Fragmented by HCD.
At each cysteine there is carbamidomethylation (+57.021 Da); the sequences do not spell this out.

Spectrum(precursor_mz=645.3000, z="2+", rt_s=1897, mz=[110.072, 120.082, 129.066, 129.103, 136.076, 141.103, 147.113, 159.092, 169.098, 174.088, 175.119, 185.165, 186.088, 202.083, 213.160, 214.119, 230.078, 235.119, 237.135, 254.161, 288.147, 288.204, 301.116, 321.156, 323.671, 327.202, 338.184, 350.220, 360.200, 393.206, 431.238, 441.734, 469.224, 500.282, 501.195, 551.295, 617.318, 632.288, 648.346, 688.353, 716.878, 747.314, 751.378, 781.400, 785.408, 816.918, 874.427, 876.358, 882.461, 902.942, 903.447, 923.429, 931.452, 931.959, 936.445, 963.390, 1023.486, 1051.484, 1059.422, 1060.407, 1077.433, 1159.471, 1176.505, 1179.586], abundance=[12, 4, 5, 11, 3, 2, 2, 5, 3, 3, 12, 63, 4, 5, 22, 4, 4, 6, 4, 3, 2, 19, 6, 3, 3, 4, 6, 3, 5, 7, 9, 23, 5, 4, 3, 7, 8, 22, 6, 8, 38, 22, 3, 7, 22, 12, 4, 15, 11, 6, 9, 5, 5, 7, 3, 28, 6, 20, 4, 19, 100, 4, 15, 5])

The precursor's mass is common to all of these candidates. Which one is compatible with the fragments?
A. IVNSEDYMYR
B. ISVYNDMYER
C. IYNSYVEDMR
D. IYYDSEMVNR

Option A. Per candidate, the matched b and y ions number 11 for A, 2 for B, 2 for C and 2 for D.

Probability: 90%
Peak assignments: {"136.076": "imm Y", "174.088": "internal-NS-CO", "175.119": "y1+", "185.165": "a2+", "202.083": "internal-NS", "213.160": "b2+", "214.119": "internal-VN", "321.156": "y2-NH3+", "327.202": "b3+", "338.184": "y2+", "469.224": "y3+", "632.288": "y4+", "747.314": "y5+", "876.358": "y6+", "963.390": "y7+", "1059.422": "y8-H2O+", "1060.407": "y8-NH3+", "1077.433": "y8+", "1159.471": "y9-NH3+", "1176.505": "y9+"}